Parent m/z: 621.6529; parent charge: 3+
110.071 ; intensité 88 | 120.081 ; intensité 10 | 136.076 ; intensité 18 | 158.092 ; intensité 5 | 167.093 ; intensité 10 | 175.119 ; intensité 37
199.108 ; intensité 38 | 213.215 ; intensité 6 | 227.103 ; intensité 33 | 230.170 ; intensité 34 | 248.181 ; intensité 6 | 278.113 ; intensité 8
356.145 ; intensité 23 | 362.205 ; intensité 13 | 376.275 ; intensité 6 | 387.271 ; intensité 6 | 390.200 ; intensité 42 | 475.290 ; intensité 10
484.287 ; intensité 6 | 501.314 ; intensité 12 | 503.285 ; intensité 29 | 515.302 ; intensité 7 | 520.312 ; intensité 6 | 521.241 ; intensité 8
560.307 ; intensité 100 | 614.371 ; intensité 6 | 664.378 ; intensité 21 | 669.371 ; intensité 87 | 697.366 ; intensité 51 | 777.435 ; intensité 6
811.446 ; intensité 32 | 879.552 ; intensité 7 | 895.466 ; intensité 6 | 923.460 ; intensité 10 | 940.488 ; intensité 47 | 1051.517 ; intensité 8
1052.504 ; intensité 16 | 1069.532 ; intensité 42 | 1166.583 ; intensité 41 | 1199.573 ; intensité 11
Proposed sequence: (+229.16)-C(+57.02)LGHPEEFYNLVR 99%
Formula: C81[13C]4H128N21[15N]O23S | Calculated monoisotopic mass: 1861.9348 Da | Precursor mass error: +1.1 ppm | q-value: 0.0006 | Observed mass: 1861.937 Da
Annotated peaks: 110.071 = imm(H) | 120.081 = imm(F) | 136.076 = imm(Y) | 158.092 = y1-NH3 | 175.119 = y1 | 199.108 = int PE-CO | 227.103 = int PE | 230.170 = intact tag | 278.113 = int YN | 356.145 = int PEE | 362.205 = a1 | 387.271 = y3 | 390.200 = b1 | 475.290 = a2 | 484.287 = y4-NH3 | 501.314 = y4 | 503.285 = b2 | 560.307 = b3 | 664.378 = y5 | 669.371 = a4 | 697.366 = b4 | 811.446 = y6 | 895.466 = a6 | 923.460 = b6 | 940.488 = y7 | 1051.517 = y8-H2O | 1052.504 = b7 | 1069.532 = y8 | 1166.583 = y9 | 1199.573 = b8

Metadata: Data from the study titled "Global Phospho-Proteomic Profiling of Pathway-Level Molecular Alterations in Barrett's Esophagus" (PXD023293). The sample comes from Homo sapiens. Protease for the digest: trypsin. MS used: Q Exactive HF-X. Note that fragments of known charge are reported as if singly charged.